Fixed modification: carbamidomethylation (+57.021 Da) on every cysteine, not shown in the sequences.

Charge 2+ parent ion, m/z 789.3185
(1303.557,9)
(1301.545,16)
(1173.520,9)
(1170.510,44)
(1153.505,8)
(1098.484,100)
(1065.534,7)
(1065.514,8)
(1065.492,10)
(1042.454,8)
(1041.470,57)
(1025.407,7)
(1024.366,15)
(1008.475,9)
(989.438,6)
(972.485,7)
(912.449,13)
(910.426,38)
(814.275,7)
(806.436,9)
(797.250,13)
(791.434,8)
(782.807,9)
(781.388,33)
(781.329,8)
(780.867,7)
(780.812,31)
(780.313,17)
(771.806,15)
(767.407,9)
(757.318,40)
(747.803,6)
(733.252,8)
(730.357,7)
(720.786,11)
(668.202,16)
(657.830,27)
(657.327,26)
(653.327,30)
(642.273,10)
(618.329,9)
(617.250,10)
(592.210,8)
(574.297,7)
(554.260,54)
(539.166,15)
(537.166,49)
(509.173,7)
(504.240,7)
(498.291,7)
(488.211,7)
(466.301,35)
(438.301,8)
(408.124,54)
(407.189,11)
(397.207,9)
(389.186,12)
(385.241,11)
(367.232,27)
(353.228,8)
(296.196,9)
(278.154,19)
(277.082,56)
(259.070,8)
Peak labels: y2 (278.154); y3 (407.189); y4 (554.260); y5 (653.327); y6 (781.388); y7 (910.426); y8 (1041.470); y9 (1170.510); y10 (1301.545); b2 (277.082); b3 (408.124); b4 (537.166); b5 (668.202); b6 (797.250); b8 (1024.366); y3-H2O (389.186); y10-H2O++ (642.273); b2-H2O (259.070); b6-CH4SO (733.252); a4 (509.173); prec-CH4SO++ (757.318); prec-H2O++ (780.313); prec-NH3++ (780.812); internal MEQV (488.211); internal EQVF (504.240)
Shortlist:
1) M(+15.99)EMEMEQVFEMK (confidence 99%)
PTMs: oxidation on M1
Chemical formula: C65H104N14O23S4
Mass error: -3.6 ppm
Cleavages seen: 9 of 11
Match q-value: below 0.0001
Species: Homo sapiens
Order not fixed by the main ion series: M1-E2, M11-K12

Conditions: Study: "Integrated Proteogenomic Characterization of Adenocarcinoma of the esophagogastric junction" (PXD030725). Sample: Homo sapiens. Peptides were produced with trypsin as the protease. The instrument used was autoflex.